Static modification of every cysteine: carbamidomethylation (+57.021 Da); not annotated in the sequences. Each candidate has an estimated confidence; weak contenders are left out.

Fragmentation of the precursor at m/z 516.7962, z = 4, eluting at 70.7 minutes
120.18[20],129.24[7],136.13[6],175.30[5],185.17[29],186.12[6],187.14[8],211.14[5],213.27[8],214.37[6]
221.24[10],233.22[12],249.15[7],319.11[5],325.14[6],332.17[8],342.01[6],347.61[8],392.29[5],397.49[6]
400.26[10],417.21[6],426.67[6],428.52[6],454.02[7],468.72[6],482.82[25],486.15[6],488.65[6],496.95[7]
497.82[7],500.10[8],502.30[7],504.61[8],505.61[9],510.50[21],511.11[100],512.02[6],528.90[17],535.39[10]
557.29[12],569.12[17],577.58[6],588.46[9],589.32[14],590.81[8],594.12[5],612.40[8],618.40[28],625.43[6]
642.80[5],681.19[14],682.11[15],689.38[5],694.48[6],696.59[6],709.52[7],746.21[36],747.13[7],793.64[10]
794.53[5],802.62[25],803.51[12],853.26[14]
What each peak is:
- 175.30: y1
- 428.52: y4
- 557.29: y5
- 694.48: y6
- 793.64: y7
- 510.50: y9++
- 588.46: y10++
- 746.21: y13++
- 802.62: y14++
- 535.39: y14+++
- 853.26: y15++
- 569.12: y15+++
- 618.40: y16+++
- 213.27: b2
- 185.17: a2
- 332.17: a3
- 120.18: imm(F)
- 794.53: y7 isotope
Possible identities:
- VLFTIEADRIIVHEVGPR 99%
Mods: none | Mass error: +1.4 ppm | Share of listed intensity explained: 37% | Bond coverage: 11 of 17 | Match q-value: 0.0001 | Precursor neutral mass: 2063.156 Da | Residues the ladder does not order: V1-L2, E6-D8, V15-P17

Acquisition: The sample comes from Methylorubrum extorquens PA1. Sample conditions: strain: PA1; material: bacterial cells; setting: in planta (Arabidopsis thaliana phyllosphere). Peptides were generated by digestion with trypsin. Peptides were fragmented with HCD and the spectra were recorded on Orbitrap Fusion. Fragments were measured at unit resolution, so match them within 0.5 m/z.